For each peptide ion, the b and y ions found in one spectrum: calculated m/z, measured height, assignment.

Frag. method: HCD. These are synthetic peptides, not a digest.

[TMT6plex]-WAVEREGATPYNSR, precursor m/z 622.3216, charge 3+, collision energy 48
175.119 73% <y1>
270.132 4% <y4 2+>
318.659 6% <y5 2+>
376.194 9% <y3>
416.250 63% <b1>
436.253 5% <b5 2+>
487.287 100% <b2>
529.285 8% <b7 2+>
539.257 18% <y4>
564.804 13% <b8 2+>
575.784 5% <y10 2+>
586.355 45% <b3>
615.327 7% <b9 2+>
636.310 41% <y5>
715.398 25% <b4>
737.358 4% <y6>
808.395 5% <y7>
865.416 13% <y8>
994.459 9% <y9>

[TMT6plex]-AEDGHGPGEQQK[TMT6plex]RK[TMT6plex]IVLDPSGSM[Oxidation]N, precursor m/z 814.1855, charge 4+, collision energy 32
133.061 7% <y1>
280.096 7% <y2>
367.128 2% <y3>
370.182 3% <b5 2+>
398.693 3% <b6 2+>
545.277 12% <b3>
602.298 3% <b4>
608.234 28% <y6>
739.357 3% <b5>
781.432 14% <y12 2+>
796.379 2% <b6>
806.799 3% <b16 3+>
839.128 2% <y19 3+>
844.494 2% <b17 3+>
882.836 100% <b18 3+>
903.822 3% <y21 3+>
944.197 3% <b20 3+>
963.205 5% <b21 3+>
992.215 9% <b22 3+>
1041.227 2% <b23 3+>

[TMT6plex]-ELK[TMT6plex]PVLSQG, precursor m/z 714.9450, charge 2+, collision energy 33
204.098 7% <y2>
291.130 7% <y3>
359.213 19% <b1>
404.214 3% <y4>
463.807 4% <b4 2+>
472.297 9% <b2>
513.342 66% <b5 2+>
569.884 100% <b6 2+>
600.335 15% <y6>
613.400 61% <b7 2+>
677.429 55% <b8 2+>
829.555 25% <b3>
957.593 8% <y7>
1025.676 7% <b5>
1070.677 10% <y8>
1138.760 6% <b6>
1225.792 5% <b7>

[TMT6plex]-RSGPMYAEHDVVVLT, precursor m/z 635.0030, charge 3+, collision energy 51
120.066 3% <y1>
193.639 1% <b1 2+>
233.150 3% <y2>
265.666 3% <b3 2+>
314.192 4% <b4 2+>
379.713 21% <b5 2+>
386.271 4% <b1>
461.244 46% <b6 2+>
473.303 1% <b2>
496.763 53% <b7 2+>
530.325 1% <b3>
561.284 100% <b8 2+>
627.378 1% <b4>
629.814 3% <b9 2+>
687.327 8% <b10 2+>
758.418 7% <b5>
921.481 5% <b6>
992.518 4% <b7>
1121.561 5% <b8>

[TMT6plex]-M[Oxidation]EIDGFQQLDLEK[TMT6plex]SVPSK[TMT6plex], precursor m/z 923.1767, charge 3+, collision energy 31
376.276 16% <y1>
377.206 7% <b1>
463.308 4% <y2>
506.248 9% <b2>
552.363 30% <y6 2+>
560.361 100% <y3>
616.884 7% <y7 2+>
619.332 8% <b3>
659.429 14% <y4>
673.426 92% <y8 2+>
730.940 11% <y9 2+>
734.359 29% <b4>
746.461 22% <y5>
787.482 9% <y10 2+>
791.381 4% <b5>
851.511 9% <y11 2+>
915.540 7% <y12 2+>
938.449 8% <b6>
989.075 4% <y13 2+>
1011.535 12% <b13 2+>
1017.585 71% <y14 2+>
1055.051 13% <b14 2+>
1066.508 7% <b7>
1075.099 14% <y15 2+>
1103.719 7% <y6>
1104.585 30% <b15 2+>
1131.641 12% <y16 2+>
1194.566 4% <b8>
1196.162 12% <y17 2+>
1232.761 5% <y7>
1345.846 3% <y8>
1422.677 16% <b10>
1460.872 4% <y9>
1573.957 2% <y10>
1664.804 3% <b12>

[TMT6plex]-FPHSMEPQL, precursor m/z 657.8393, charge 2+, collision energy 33
132.102 2% <y1>
260.160 14% <y2>
349.695 29% <b4 2+>
357.213 100% <y3>
377.239 23% <b1>
415.215 13% <b5 2+>
474.291 3% <b2>
479.736 69% <b6 2+>
486.256 2% <y4>
528.263 32% <b7 2+>
592.292 27% <b8 2+>
611.350 24% <b3>
698.382 19% <b4>
829.423 23% <b5>
938.440 2% <y8>
958.465 98% <b6>

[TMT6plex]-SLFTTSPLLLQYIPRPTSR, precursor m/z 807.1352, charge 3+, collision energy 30
175.119 75% <y1>
317.202 42% <b1>
357.206 25% <y6 2+>
413.748 17% <y7 2+>
430.286 50% <b2>
460.251 33% <y4>
495.280 8% <y8 2+>
559.309 17% <y9 2+>
577.355 42% <b3>
615.851 17% <y10 2+>
678.402 25% <b4>
713.405 42% <y6>
777.462 42% <y13 2+>
779.450 67% <b5>
820.978 25% <y14 2+>
866.482 92% <b6>
871.502 42% <y15 2+>
922.025 92% <y16 2+>
980.577 42% <b15 2+>
989.553 25% <y8>
995.560 100% <y17 2+>
1052.102 67% <y18 2+>
1076.619 75% <b8>
1117.611 25% <y9>
1123.143 67% <b18 2+>
1189.703 50% <b9>
1230.695 17% <y10>
1302.787 25% <b10>

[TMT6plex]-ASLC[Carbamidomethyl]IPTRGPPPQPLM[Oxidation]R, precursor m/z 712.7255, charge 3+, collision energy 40
175.119 64% <y1>
301.207 29% <b1>
388.239 27% <b2>
501.323 43% <b3>
564.823 23% <b8 2+>
593.334 70% <b9 2+>
641.861 18% <b10 2+>
660.350 5% <y5>
661.354 100% <b4>
681.869 2% <y12 2+>
690.387 14% <b11 2+>
738.913 7% <b12 2+>
757.403 4% <y6>
774.438 62% <b5>
802.943 68% <b13 2+>
851.469 7% <b14 2+>
854.455 4% <y7>
871.491 4% <b6>
908.011 9% <b15 2+>
951.508 5% <y8>
972.539 9% <b7>
1008.530 4% <y9>
1185.661 9% <b9>
1265.678 4% <y11>
1282.714 27% <b10>

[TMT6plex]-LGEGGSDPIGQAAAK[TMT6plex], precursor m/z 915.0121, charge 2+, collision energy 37
343.254 22% <b1>
376.276 35% <y1>
400.276 10% <b2>
447.313 29% <y2>
518.350 21% <y3>
529.318 20% <b3>
586.340 7% <b4>
589.387 20% <y4>
643.361 7% <b5>
717.446 7% <y5>
730.393 8% <b6>
774.467 29% <y6>
845.420 100% <b7>
887.551 3% <y7>
942.473 6% <b8>
984.604 57% <y8>
1055.557 11% <b9>
1099.631 4% <y9>
1112.578 5% <b10>
1186.663 2% <y10>
1240.637 8% <b11>
1243.684 2% <y11>
1300.706 5% <y12>
1311.674 6% <b12>
1382.711 6% <b13>
1429.748 1% <y13>
1453.748 4% <b14>
1486.770 5% <y14>

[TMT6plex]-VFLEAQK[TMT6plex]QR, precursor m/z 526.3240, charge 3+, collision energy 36
175.119 67% <y1>
303.178 7% <y2>
329.239 47% <b1>
330.721 5% <y3 2+>
394.751 9% <y4 2+>
430.269 100% <y5 2+>
476.307 54% <b2>
494.790 10% <y6 2+>
551.333 20% <y7 2+>
589.391 53% <b3>
624.867 83% <y8 2+>
637.897 39% <b7 2+>
660.435 4% <y3>
701.927 48% <b8 2+>
718.434 73% <b4>
788.494 6% <y4>
789.471 21% <b5>
859.531 12% <y5>
917.529 8% <b6>
988.574 13% <y6>
1101.658 8% <y7>
1248.726 12% <y8>

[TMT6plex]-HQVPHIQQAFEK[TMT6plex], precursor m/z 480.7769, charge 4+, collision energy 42
184.118 3% <b1 2+>
248.147 17% <b2 2+>
276.827 2% <b5 3+>
297.682 18% <b3 2+>
346.208 8% <b4 2+>
357.208 7% <b7 3+>
367.229 18% <b1>
376.276 55% <y1>
414.738 100% <b5 2+>
471.280 17% <b6 2+>
495.288 26% <b2>
505.318 47% <y2>
535.309 23% <b7 2+>
594.356 48% <b3>
599.338 7% <b8 2+>
634.857 1% <b9 2+>
652.387 13% <y3>
691.409 1% <b4>
723.424 2% <y4>
828.468 7% <b5>
941.552 1% <b6>

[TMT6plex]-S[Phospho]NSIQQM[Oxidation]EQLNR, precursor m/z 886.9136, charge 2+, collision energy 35
175.119 100% <y1>
289.162 30% <y2>
397.169 61% <b1>
402.246 34% <y3>
511.211 13% <b2>
530.305 94% <y4>
598.244 13% <b3>
659.347 40% <y5>
711.328 12% <b4>
839.386 57% <b5>
934.441 10% <y7>
967.445 20% <b6>
1062.500 15% <y8>
1175.584 6% <y9>
1262.616 4% <y10>
1376.659 7% <y11>
1484.665 5% <b10>

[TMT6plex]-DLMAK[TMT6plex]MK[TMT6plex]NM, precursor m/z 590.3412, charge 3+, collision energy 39
150.058 6% <y1>
345.197 100% <b1>
458.281 44% <b2>
509.312 22% <b5 2+>
555.332 6% <y5 2+>
574.832 10% <b6 2+>
589.322 36% <b3>
590.851 16% <y6 2+>
621.359 23% <y3>
656.371 13% <y7 2+>
660.359 20% <b4>
712.913 21% <y8 2+>
752.400 17% <y4>

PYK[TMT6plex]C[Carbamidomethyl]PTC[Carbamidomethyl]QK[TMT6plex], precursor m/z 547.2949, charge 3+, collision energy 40
261.123 18% <b2>
309.694 33% <b3 2+>
376.276 100% <y1>
389.710 14% <b4 2+>
504.334 33% <y2>
618.381 21% <b3>
664.365 55% <y3>
690.381 14% <y7 2+>
765.413 26% <y4>
771.912 8% <y8 2+>
778.412 9% <b4>
862.465 40% <y5>
1022.496 7% <y6>